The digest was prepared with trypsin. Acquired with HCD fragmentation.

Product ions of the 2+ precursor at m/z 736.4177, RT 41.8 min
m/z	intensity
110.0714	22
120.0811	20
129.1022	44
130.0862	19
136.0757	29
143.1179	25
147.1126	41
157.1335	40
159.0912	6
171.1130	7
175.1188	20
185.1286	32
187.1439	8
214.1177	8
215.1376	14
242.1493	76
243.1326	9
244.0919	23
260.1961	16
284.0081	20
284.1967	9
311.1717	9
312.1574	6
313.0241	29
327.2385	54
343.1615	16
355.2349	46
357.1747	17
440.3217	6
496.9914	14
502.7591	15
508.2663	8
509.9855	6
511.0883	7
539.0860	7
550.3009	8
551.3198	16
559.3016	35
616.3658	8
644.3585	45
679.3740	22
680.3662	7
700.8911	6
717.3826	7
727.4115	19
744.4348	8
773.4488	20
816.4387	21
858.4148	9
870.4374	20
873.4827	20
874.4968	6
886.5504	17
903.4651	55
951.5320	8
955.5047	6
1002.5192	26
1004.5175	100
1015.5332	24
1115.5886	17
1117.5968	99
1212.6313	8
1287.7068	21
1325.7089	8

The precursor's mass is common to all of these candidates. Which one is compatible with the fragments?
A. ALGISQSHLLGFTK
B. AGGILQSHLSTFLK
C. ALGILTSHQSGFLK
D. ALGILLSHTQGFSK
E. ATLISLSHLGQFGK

C
The b and y ions that match come to 10 for A, 5 for B, 18 for C, 12 for D and 3 for E.

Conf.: 99%
Fragment annotation: imm(H) (110.0714); imm(F) (120.0811); y1-H2O (129.1022); y1-NH3 (130.0862); internal-LG-CO (143.1179); y1 (147.1126); a2 (157.1335); internal-LG (171.1130); b2 (185.1286); internal-LT-CO (187.1439); internal-LT (215.1376); b3 (242.1493); y2 (260.1961); internal-LGI (284.1967); a4 (327.2385); b4 (355.2349); y9²⁺ (502.7591); y10-H2O²⁺ (550.3009); y5 (551.3198); y10²⁺ (559.3016); y12²⁺ (644.3585); y6 (679.3740); y13²⁺ (700.8911); precursor-H2O²⁺ (727.4115); y7 (816.4387); y8 (903.4651); y9 (1004.5175); y10 (1117.5968); b12 (1212.6313); y12 (1287.7068); b13 (1325.7089)